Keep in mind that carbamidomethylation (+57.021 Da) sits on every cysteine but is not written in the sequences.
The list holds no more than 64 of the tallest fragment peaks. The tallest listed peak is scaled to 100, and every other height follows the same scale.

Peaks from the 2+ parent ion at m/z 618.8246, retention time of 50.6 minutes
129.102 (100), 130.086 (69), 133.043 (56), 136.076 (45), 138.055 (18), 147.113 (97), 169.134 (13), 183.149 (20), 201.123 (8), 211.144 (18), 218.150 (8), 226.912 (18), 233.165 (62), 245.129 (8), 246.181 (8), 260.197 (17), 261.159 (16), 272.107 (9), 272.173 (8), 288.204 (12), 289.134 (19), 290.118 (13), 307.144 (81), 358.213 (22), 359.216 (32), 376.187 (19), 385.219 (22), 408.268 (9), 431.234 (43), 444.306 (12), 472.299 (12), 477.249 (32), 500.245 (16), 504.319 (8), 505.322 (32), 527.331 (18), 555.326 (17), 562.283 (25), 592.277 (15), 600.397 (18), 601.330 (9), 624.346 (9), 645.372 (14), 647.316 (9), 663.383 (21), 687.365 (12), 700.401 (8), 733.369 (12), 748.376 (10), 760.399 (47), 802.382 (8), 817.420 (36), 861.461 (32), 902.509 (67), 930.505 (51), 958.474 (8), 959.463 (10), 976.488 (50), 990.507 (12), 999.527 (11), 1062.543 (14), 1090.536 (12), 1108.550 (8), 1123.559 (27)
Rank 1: LFDIRDGICK
Estimated confidence: near certain
Mods: only the fixed ones; Formula: C54H89N15O16S; Explained intensity: 68%; Bonds covered: 9 of 9; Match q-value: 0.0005; Observed mass: 1235.635 Da; Residues the ladder does not order: none
Peak annotations:
129.102 100 y1-H2O
130.086 69 y1-NH3
133.043 56 C(cam) immonium
136.076 45 ?
138.055 18 ?
147.113 97 y1
169.134 13 ?
183.149 20 ?
201.123 8 ?
211.144 18 ?
218.150 8 ?
226.912 18 ?
233.165 62 a2
245.129 8 ?
246.181 8 ?
260.197 17 ?
261.159 16 b2
272.107 9 ?
272.173 8 ?
288.204 12 ?
289.134 19 y2-H2O
290.118 13 y2-NH3
307.144 81 y2
358.213 22 ?
359.216 32 ?
376.187 19 b3
385.219 22 int(DIR)
408.268 9 ?
431.234 43 y7++
444.306 12 ?
472.299 12 ?
477.249 32 y4
500.245 16 int(DIRD)
504.319 8 ?
505.322 32 ?
527.331 18 ?
555.326 17 ?
562.283 25 y9++
592.277 15 y5
600.397 18 ?
601.330 9 ?
624.346 9 ?
645.372 14 b5
647.316 9 ?
663.383 21 ?
687.365 12 ?
700.401 8 ?
733.369 12 ?
748.376 10 y6
760.399 47 b6
802.382 8 ?
817.420 36 b7
861.461 32 y7
902.509 67 a8
930.505 51 b8
958.474 8 y8-H2O
959.463 10 y8-NH3
976.488 50 y8
990.507 12 ?
999.527 11 ?
1062.543 14 a9
1090.536 12 b9
1108.550 8 ?
1123.559 27 y9

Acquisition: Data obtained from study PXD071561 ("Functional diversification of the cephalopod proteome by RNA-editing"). Sample source (organism): Doryteuthis pealeii. Multi-protease digestion; acetyl-lysine, ADP-ribosylation remnant (snake venom phosphodiesterase) and ubiquitin remnant enrichments with matching abundance runs; LC-MS/MS on an Orbitrap Exploris 480. Digestion was done with trypsin. Precursors were fragmented using HCD; instrument: Orbitrap Exploris 480.